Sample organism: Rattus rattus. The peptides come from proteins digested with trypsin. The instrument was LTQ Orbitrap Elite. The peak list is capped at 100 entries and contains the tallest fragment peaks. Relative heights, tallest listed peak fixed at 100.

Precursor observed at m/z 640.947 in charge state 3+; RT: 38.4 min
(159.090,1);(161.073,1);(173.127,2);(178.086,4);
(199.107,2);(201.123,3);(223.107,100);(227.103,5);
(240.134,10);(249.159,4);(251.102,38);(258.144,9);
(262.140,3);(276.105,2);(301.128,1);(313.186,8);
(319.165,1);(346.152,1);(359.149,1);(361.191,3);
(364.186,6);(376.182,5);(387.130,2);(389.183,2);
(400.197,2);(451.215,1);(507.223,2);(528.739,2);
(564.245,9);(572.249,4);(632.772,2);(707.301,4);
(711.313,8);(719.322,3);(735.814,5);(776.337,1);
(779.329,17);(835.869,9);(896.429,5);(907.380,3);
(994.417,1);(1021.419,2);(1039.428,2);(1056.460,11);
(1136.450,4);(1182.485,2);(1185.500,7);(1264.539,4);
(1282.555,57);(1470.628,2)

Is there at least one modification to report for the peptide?
Yes. Modification(s): carbamidomethylation on C9 and carbamidomethylation on K10.

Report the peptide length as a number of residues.
16 residues in total.

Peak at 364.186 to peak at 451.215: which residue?
The residue mass of serine (S) is 87.032, which matches the gap of 87.029.

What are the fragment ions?
262.14 (y2), 376.18 (y3), 507.22 (y4), 564.25 (y5), 711.31 (y6), 896.43 (y7), 1056.46 (y8), 1185.50 (y9), 1282.56 (y10), 707.30 (y11++), 1470.63 (y12), 735.81 (y12++), 779.33 (y13++), 835.87 (y14++), 251.10 (b2), 364.19 (b3), 451.22 (b4), 1039.43 (y8-NH3), 1264.54 (y10-H2O), 632.77 (y10-H2O++), 223.11 (a2), 173.13 (int LS-CO), 199.11 (int PE-CO), 201.12 (int LS), 227.10 (int PE), 240.13 (int LSG-H2O), 258.14 (int LSG), 346.15 (int C[Carbamidomethyl]K[Carbamidomethyl]), 387.13 (int PEC[Carbamidomethyl]), 389.18 (int LSGM), 572.25 (int PEC[Carbamidomethyl]K[Carbamidomethyl]), 719.32 (int PEC[Carbamidomethyl]K[Carbamidomethyl]F), 776.34 (int PEC[Carbamidomethyl]K[Carbamidomethyl]FG)

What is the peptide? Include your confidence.
SYLSGMPEC[Carbamidomethyl]K[Carbamidomethyl]FGMNDK
Match confidence: high
Other candidates: none

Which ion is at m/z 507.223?
m/z 507.223 is due to y4, that is, the last 4 residues (MNDK), charge 1+.